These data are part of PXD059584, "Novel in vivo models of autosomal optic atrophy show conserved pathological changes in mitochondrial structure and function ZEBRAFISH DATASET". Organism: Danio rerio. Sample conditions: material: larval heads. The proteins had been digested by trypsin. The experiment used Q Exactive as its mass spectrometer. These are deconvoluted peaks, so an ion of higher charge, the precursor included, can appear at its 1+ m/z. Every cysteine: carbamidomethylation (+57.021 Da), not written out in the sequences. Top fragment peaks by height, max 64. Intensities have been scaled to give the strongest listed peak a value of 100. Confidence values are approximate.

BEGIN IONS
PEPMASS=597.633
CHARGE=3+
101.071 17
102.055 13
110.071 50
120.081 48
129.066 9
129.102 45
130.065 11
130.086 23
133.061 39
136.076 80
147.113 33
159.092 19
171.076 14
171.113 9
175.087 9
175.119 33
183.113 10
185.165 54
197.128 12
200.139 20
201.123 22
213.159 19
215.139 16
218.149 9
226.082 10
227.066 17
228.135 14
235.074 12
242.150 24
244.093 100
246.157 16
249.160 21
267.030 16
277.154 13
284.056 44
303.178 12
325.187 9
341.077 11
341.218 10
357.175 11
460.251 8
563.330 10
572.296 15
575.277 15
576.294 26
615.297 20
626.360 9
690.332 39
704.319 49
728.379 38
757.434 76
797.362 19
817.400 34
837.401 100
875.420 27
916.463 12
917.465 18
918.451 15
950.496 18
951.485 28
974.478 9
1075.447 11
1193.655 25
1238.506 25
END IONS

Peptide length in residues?
The peptide is 15 residues long.

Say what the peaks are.
y1 +K at 147.113 | y2 +A at 218.149 | y4 +QN at 460.251 | y5 +D at 575.277 | y6 +E at 704.319 | y7 +I at 817.400 | y8 +V at 916.463 | b5 at 615.297 | b6 +L at 728.379 | b7 +M(ox) at 875.420 | b8 +V at 974.478 | y1-H2O at 129.102 | y1-NH3 at 130.086 | y2-H2O at 200.139 | y2-NH3 at 201.123 | imm. Q at 101.071 | imm. E at 102.055

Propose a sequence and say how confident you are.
{"KIEEDLM(ox)VIEDQNAK": "near certain"}

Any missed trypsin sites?
The peptide has 1, after K1.